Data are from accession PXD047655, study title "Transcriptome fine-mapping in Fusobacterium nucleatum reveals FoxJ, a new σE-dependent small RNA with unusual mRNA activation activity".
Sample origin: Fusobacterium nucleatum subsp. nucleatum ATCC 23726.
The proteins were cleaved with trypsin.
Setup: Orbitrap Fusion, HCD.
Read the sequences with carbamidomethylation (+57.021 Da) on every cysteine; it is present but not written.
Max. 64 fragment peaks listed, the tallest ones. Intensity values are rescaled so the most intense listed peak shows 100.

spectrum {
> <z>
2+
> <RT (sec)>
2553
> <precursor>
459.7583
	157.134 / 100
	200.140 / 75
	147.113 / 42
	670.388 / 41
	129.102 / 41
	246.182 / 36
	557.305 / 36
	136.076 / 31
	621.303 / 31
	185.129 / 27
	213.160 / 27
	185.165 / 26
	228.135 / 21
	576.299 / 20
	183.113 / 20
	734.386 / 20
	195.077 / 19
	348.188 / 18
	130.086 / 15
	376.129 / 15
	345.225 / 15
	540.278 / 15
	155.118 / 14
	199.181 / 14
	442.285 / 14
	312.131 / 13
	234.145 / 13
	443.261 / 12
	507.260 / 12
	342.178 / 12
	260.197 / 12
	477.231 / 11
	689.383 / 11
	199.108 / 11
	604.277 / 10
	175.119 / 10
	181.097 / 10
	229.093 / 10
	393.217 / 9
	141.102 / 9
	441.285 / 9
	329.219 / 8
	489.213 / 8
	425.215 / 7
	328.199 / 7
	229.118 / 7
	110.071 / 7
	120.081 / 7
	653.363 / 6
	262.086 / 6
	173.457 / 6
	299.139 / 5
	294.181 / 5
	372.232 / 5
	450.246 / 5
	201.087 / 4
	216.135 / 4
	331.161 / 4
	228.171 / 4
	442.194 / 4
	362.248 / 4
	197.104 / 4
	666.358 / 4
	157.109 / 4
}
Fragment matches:
y1: 147.113
y2: 246.182
y3: 393.217
y4: 507.260
y5: 621.303
y6: 734.386
b2: 185.129
y1-H2O: 129.102
y1-NH3: 130.086
y2-H2O: 228.171
y3-CH4SO: 329.219
y4-CH4SO: 443.261
y5-CH4SO: 557.305
y5-NH3: 604.277
y6-CH4SO: 670.388
a2: 157.134
int(INN): 342.178
int(NNM[Oxidation]): 376.129
int(INNM[Oxidation]): 489.213
Interpretation: ALINNM[Oxidation]VK
Reliability: confident, 99%
Mods: oxidation on M6
Elemental formula: C39H71N11O12S
Monoisotopic mass: 917.5004 Da
Explained intensity: 46%
Bond coverage: 6 of 7
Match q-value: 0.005
From protein: Large ribosomal subunit protein uL6 (rplF, Q8RIH1)
Residues: 70-77
Taxon: Fusobacterium nucleatum